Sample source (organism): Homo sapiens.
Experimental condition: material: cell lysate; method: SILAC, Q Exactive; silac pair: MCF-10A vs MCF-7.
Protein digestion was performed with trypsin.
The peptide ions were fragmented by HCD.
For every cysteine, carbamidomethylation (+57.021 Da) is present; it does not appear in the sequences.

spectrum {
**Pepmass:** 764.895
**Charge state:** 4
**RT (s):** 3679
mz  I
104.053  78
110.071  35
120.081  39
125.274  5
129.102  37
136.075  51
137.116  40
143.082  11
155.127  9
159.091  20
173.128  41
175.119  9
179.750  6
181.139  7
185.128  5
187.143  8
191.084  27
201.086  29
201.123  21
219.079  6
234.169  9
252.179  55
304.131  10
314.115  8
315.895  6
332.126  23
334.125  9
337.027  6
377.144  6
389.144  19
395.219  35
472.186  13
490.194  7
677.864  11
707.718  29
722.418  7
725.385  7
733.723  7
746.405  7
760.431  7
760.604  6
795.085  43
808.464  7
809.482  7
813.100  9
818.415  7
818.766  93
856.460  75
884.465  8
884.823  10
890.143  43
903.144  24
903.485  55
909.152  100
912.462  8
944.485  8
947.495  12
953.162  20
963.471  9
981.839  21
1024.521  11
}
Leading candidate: (+42.01)-ASMGTLAFDEYGRPFLIIKDQDRKSR (0.90)
Calculated monoisotopic mass: 3055.5549 Da
Intensity explained: 58%
Bonds covered: 11 of 25
From protein: T-complex protein 1 subunit epsilon (CCT5, P48643)
Species: Homo sapiens
Neutral mass: 3055.551 Da
Stretches of unproven order: F8-D9, E10-R13, P14-D20, Q21-S25
Annotated peaks:
immonium M 104.053
immonium F 120.081
immonium Y 136.075
y(1) 175.119
internal LA 185.128
internal SM-CO 191.084
b(2) 201.086
internal SM 219.079
a(3) 304.131
b(3)-H2O 314.115
b(3) 332.126
b(4) 389.144
y(6)²⁺ 395.219
b(5)-H2O 472.186
b(5) 490.194
y(17)³⁺ 707.718
y(19)³⁺ 795.085
y(13)²⁺ 808.464
y(20)³⁺ 818.766
y(21)³⁺ 856.460
y(22)³⁺ 890.143
y(23)³⁺ 909.152
y(25)³⁺ 981.839